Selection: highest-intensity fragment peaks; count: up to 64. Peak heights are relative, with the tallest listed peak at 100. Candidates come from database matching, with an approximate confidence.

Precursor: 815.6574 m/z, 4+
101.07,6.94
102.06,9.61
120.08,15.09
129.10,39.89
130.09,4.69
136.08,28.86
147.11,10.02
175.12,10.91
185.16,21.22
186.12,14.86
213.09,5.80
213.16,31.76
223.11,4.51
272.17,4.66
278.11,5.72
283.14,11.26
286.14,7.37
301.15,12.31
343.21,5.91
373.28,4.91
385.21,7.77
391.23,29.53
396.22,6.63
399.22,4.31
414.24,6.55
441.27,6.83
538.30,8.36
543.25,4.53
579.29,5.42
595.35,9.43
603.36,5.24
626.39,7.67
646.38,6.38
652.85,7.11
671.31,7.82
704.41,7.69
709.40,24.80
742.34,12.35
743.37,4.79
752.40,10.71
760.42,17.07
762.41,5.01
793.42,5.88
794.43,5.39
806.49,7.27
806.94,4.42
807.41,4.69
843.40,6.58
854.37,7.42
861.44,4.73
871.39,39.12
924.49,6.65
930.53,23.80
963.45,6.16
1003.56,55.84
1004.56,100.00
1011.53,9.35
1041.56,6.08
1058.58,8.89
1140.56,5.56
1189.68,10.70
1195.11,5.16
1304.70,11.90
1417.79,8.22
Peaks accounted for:
mz,ion
101.07,a1
102.06,E immonium
129.10,y1-H2O
130.09,y1-NH3
136.08,Y immonium
147.11,y1
286.14,VAD internal
373.28,y3
414.24,VADK internal
543.25,b4
646.38,y6
671.31,b5
742.34,b6
760.42,y7
794.43,y15-NH3^2
843.40,a7
854.37,b7-NH3
871.39,b7
930.53,y9
963.45,b18^2
1041.56,y10-NH3
1058.58,y10
1195.11,y23^2
Rank 1: QREEQAEPDGTEVADKAAYLQGLNSADLLK 90%
PTMs: none
Chemical formula: C138H223N39O52
Precursor error: +0.0 ppm
Intensity explained: 34%
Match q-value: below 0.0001
From protein: Myosin-2 (Myh2, G3UW82)
Residues: 371-400
Taxon: Mus musculus
Neutral mass: 3258.600 Da
Residues the ladder does not order: Q1-E4, P8-A18, Y19-L20, G22-L23, S25-D27

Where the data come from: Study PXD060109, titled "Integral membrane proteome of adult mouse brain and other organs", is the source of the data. Biological source: Mus musculus. Sample details: genotype: wild type; material: skeletal muscle; extract: integral membrane fraction (carbonate-extracted); time: adult. The protease here was trypsin.